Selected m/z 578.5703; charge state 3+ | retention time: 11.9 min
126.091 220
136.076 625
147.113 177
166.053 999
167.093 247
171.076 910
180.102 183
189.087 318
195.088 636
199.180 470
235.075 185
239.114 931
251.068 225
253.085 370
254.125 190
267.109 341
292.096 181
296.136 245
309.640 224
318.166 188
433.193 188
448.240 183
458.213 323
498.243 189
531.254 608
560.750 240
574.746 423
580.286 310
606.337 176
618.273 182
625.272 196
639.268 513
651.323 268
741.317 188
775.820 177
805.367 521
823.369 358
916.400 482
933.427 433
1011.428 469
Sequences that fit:
1. THGHGQTYEHEFGSM(+15.99) 0.99
Molecular formula: C73H100N22O26S
Precursor error: -0.5 ppm
Intensity explained: 52%
Bonds covered: 9 of 14
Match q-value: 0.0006
Termini: one end was not made by the enzyme
Ion assignments: 136.076 -> Imm-Y | 166.053 -> y1 | 167.093 -> int HG-28 | 189.087 -> y2-64 | 195.088 -> int HG | 235.075 -> y2-18 | 239.114 -> b2 | 253.085 -> y2 | 267.109 -> int EH | 292.096 -> y3-18 | 296.136 -> b3 | 309.640 -> b6^2+ | 433.193 -> b4 | 574.746 -> b10^2+ | 618.273 -> b6 | 639.268 -> b11^2+ | 741.317 -> b13^2+ | 775.820 -> b14-18^2+ | 1011.428 -> b9

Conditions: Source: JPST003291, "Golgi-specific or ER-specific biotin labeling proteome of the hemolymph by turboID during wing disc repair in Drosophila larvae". The sample originates from Drosophila melanogaster. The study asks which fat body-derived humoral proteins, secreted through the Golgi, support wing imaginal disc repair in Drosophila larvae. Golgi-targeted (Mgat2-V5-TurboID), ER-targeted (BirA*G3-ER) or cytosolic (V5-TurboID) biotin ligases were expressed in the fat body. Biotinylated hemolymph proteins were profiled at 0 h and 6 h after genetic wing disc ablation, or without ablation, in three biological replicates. The sample: material: larval hemolymph; genotype: fat body Mgat2-V5-TurboID (Golgi-targeted); treatment: wing disc ablation. The enzyme used for digestion was trypsin. Fragmentation by HCD; spectra measured on Q Exactive.